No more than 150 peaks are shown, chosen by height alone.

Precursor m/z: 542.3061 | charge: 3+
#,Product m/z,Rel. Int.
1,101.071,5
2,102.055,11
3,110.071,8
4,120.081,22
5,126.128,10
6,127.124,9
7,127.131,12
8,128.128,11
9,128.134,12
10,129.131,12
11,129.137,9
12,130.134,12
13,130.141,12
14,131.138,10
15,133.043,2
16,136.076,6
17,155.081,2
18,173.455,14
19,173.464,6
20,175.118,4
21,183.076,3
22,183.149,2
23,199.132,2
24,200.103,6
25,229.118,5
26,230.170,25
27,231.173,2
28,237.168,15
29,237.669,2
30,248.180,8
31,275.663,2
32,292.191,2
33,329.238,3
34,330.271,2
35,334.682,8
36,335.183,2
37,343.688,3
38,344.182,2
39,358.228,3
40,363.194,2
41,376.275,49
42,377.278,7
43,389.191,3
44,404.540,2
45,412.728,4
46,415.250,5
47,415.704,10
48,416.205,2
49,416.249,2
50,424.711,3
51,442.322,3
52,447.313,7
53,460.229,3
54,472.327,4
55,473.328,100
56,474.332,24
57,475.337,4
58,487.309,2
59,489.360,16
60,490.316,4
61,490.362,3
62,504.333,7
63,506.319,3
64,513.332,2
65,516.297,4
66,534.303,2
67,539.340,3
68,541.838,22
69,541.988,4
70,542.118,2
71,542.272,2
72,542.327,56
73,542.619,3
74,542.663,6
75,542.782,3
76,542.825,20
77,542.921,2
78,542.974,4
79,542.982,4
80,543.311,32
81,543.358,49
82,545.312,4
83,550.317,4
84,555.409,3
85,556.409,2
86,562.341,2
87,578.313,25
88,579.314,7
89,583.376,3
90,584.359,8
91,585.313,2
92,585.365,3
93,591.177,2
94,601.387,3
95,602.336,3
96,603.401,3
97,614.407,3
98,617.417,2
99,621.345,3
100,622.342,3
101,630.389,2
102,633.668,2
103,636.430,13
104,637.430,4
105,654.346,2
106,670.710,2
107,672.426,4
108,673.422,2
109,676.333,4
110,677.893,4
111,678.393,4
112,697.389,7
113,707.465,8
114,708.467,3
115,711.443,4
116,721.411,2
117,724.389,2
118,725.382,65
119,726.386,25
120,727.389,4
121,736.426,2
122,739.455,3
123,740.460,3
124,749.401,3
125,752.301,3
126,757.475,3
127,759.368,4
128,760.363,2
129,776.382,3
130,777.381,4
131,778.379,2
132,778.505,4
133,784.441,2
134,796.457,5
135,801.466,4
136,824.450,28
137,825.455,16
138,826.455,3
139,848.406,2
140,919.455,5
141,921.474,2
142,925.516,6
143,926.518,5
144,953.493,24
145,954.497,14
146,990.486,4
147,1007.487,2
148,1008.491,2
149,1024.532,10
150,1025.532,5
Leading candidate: (tmt)-QGYFVEAQPK(tmt) (prob. 0.99)
Chemical formula: C70[13C]8H119N15[15N]2O20
Precursor mass error: -3.8 ppm
Bonds covered: 9 of 9
Residues the ladder does not order: none
Explained peaks: y2 473.328, b4 725.382, y1 376.275, b5 824.450, b3 578.313, b4 iso1 726.386, cleaved tag 230.170, b6 953.493, y2 iso1 474.332, F immonium 120.081, b5 iso1 825.455, y2²⁺ 237.168, b6 iso1 954.497, tag reporter 129.131, tag reporter 130.134, tag reporter 128.134, tag reporter 130.141, tag reporter 127.131, E immonium 102.055, tag reporter 128.128, tag reporter 131.138, tag reporter 126.128, b7 1024.532, tag reporter 127.124, tag reporter 129.137, y3-NH3 584.359, y1 iso1 377.278, a4 697.389, b3 iso1 579.314, Y immonium 136.076, internal AQ 200.103, b7 iso1 1025.532, b2 415.250, Q immonium 101.071, internal VE 229.118, a5 796.457, y4 672.426, y5 801.466, b4 iso2 727.389, a3 550.317, y2 iso2 475.337, b5 iso2 826.455, y3 601.387, y3-H2O 583.376, b1 358.228, y3-NH3 iso1 585.365, cleaved tag iso1 231.173, y2²⁺ iso1 237.669, y5-NH3 784.441, b2 iso1 416.249

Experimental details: The analysed material came from Homo sapiens. Sperm proteins digested with trypsin; label-free LC-MS/MS proteomics and analysis of lysine modifications (trimethyl, butyryl, propionyl, malonyl). Conditions of this sample: material: sperm from semen; clinical group: normal. Cleaved with trypsin. Fragmentation: HCD; instrument: Orbitrap Fusion.